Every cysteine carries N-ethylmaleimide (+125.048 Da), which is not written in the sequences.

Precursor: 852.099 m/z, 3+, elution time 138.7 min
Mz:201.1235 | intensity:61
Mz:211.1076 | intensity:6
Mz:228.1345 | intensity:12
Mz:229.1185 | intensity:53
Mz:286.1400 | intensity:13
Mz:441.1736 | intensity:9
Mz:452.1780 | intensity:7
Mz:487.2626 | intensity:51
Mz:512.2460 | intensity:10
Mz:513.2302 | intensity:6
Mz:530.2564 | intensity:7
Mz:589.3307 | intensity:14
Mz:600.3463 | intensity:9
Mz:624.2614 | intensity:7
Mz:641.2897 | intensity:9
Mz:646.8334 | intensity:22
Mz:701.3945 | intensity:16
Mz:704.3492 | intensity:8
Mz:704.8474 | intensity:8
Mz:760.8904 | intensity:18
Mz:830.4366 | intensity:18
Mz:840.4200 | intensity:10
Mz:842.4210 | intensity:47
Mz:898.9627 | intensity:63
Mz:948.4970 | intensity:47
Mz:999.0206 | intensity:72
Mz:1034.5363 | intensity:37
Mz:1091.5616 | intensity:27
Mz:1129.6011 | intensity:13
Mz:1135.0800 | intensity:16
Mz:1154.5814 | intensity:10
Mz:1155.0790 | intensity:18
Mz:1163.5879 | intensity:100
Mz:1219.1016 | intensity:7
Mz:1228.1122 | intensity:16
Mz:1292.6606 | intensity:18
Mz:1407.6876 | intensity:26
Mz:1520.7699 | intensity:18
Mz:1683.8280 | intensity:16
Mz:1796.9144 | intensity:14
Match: VQ[Deamidated]GSNATVLYIDYGNKETLPTNR [98%]
Modified residues: deamidation on Q2; Elemental formula: C111H176N30O39; Monoisotopic mass: 2553.2711 Da; Protein: Staphylococcal nuclease domain-containing protein 1 (Tudor-SN, Q9W0S7); Protein positions: 774-796; Taxon: Drosophila melanogaster; Measured neutral mass: 2553.275 Da; Order not fixed by the main ion series: G14-K16, P20-R23
Peak assignments:
Mz:201.1235 | intensity:61 | ion:a(2)+
Mz:211.1076 | intensity:6 | ion:b(2)-H2O+
Mz:228.1345 | intensity:12 | ion:n/a
Mz:229.1185 | intensity:53 | ion:b(2)+
Mz:286.1400 | intensity:13 | ion:b(3)+
Mz:441.1736 | intensity:9 | ion:n/a
Mz:452.1780 | intensity:7 | ion:n/a
Mz:487.2626 | intensity:51 | ion:y(4)+
Mz:512.2460 | intensity:10 | ion:n/a
Mz:513.2302 | intensity:6 | ion:n/a
Mz:530.2564 | intensity:7 | ion:n/a
Mz:589.3307 | intensity:14 | ion:n/a
Mz:600.3463 | intensity:9 | ion:y(5)+
Mz:624.2614 | intensity:7 | ion:n/a
Mz:641.2897 | intensity:9 | ion:b(7)-H2O+
Mz:646.8334 | intensity:22 | ion:y(11)++
Mz:701.3945 | intensity:16 | ion:y(6)+
Mz:704.3492 | intensity:8 | ion:y(12)++
Mz:704.8474 | intensity:8 | ion:y(12)++ 13C
Mz:760.8904 | intensity:18 | ion:y(13)++
Mz:830.4366 | intensity:18 | ion:y(7)+
Mz:840.4200 | intensity:10 | ion:n/a
Mz:842.4210 | intensity:47 | ion:y(14)++
Mz:898.9627 | intensity:63 | ion:y(15)++
Mz:948.4970 | intensity:47 | ion:y(16)++
Mz:999.0206 | intensity:72 | ion:y(17)++
Mz:1034.5363 | intensity:37 | ion:y(18)++
Mz:1091.5616 | intensity:27 | ion:y(19)++
Mz:1129.6011 | intensity:13 | ion:y(10)+
Mz:1135.0800 | intensity:16 | ion:y(20)++
Mz:1154.5814 | intensity:10 | ion:y(21)-H2O++
Mz:1155.0790 | intensity:18 | ion:y(21)-NH3++
Mz:1163.5879 | intensity:100 | ion:y(21)++
Mz:1219.1016 | intensity:7 | ion:y(22)-H2O++
Mz:1228.1122 | intensity:16 | ion:y(22)++
Mz:1292.6606 | intensity:18 | ion:y(11)+
Mz:1407.6876 | intensity:26 | ion:y(12)+
Mz:1520.7699 | intensity:18 | ion:y(13)+
Mz:1683.8280 | intensity:16 | ion:y(14)+
Mz:1796.9144 | intensity:14 | ion:y(15)+

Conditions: Sample origin: Drosophila melanogaster. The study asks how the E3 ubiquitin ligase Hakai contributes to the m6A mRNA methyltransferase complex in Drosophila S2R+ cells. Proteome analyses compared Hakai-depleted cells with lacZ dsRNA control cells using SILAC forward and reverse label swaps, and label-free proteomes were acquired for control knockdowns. Conditions of this sample: strain: S2R+; material: cells; genotype: control knockdown (lacZ dsRNA). Digested with trypsin. Fragmentation: HCD; instrument: Q Exactive Plus.